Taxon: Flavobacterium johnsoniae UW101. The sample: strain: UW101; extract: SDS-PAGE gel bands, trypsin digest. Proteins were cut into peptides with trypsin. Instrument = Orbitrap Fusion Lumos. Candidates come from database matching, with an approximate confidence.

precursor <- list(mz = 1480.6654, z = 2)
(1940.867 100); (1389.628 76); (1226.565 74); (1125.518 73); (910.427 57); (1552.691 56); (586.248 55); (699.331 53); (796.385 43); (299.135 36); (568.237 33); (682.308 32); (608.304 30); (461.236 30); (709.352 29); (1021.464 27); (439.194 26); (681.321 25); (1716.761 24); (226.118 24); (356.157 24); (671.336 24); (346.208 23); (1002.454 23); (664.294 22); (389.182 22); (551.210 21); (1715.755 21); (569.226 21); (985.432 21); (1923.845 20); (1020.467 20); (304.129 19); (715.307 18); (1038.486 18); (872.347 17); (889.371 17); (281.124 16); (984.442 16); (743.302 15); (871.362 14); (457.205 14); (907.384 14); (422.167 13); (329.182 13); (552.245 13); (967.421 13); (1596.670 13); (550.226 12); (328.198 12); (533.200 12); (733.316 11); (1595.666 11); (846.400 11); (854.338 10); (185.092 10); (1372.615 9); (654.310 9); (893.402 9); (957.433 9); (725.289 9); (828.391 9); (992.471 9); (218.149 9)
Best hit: SSFPSNGTELPQYYYTSQNSTFDQAK 99%
Elemental formula: C131H186N32O47; Monoisotopic mass: 2959.3148 Da; Precursor error: +0.5 ppm; Protein match: Hypothetical lipoprotein (Fjoh_0823, A5FLQ8); Position in protein: 152-177; Observed mass: 2959.316 Da; Order not fixed by the main ion series: S1-E9, P11-Q12, A25-K26
Assignments: 185.092 -> int. PS | 218.149 -> y2 | 226.118 -> int. PQ | 281.124 -> int. PSN-H2O | 299.135 -> int. PSN | 304.129 -> b3-H2O | 328.198 -> y3-H2O | 329.182 -> y3-NH3 | 346.208 -> y3 | 356.157 -> int. PSNG | 389.182 -> int. PQY | 457.205 -> int. PSNGT | 461.236 -> y4 | 552.245 -> int. PQYY | 586.248 -> int. PSNGTE | 608.304 -> y5 | 709.352 -> y6 | 715.307 -> int. PQYYY | 796.385 -> y7 | 889.371 -> b9-H2O | 893.402 -> y8-NH3 | 907.384 -> b9 | 910.427 -> y8 | 992.471 -> a10 | 1002.454 -> b10-H2O | 1020.467 -> b10 | 1021.464 -> y9-NH3 | 1038.486 -> y9 | 1125.518 -> y10 | 1226.565 -> y11 | 1389.628 -> y12 | 1552.691 -> y13 | 1715.755 -> y14 | 1716.761 -> b15-H2O | 1923.845 -> y16-NH3 | 1940.867 -> y16